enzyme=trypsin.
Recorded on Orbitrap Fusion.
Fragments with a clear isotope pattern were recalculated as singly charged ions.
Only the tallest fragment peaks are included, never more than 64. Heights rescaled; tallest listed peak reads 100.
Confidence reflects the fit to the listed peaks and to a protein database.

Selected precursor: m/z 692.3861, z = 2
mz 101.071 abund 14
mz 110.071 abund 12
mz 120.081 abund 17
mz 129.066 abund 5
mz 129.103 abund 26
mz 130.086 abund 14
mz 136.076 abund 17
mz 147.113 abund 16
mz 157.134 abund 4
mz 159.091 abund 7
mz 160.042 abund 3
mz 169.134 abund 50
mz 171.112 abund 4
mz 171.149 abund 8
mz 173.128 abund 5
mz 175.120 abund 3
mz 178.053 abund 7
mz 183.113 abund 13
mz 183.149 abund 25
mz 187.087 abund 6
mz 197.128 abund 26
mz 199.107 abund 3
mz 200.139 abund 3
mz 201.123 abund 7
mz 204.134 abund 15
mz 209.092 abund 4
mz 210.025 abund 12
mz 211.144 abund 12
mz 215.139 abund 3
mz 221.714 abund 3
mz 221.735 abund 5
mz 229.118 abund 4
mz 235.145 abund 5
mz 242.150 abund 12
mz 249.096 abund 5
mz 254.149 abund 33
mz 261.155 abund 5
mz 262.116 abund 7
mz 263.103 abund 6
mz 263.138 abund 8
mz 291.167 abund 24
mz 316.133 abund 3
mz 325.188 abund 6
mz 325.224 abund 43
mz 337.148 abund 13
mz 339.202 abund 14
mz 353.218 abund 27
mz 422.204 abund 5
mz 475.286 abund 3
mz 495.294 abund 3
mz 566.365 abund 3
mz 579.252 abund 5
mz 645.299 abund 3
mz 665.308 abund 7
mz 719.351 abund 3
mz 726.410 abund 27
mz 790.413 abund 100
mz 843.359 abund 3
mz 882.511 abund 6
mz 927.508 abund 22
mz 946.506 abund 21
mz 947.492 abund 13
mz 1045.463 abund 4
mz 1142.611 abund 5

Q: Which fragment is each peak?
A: 790.413 is y7, 254.149 is internal-PVG, 726.410 is y7-CH4SO, 353.218 is internal-PVGV, 129.103 is y1-H2O, 946.506 is y9, 147.113 is y1, 339.202 is b4, 101.071 is a2, 130.086 is y1-NH3, 242.150 is b3, 325.188 is internal-GVPA, 261.155 is y2, 129.066 is b2, 316.133 is internal-PAM(ox), 475.286 is y4, 495.294 is b6

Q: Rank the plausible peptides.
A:
1) AGLPVGVPAM(ox)TLNK 99%

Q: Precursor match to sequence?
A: -1.1 ppm, based on a calculated m/z of 692.3869.

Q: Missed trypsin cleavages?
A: Zero.

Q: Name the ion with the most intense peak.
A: The ion y7 accounts for m/z 790.413: the last 7 residues (PAMTLNK), charge 1+.

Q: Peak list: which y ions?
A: y1, y2, y4, y7 and y9.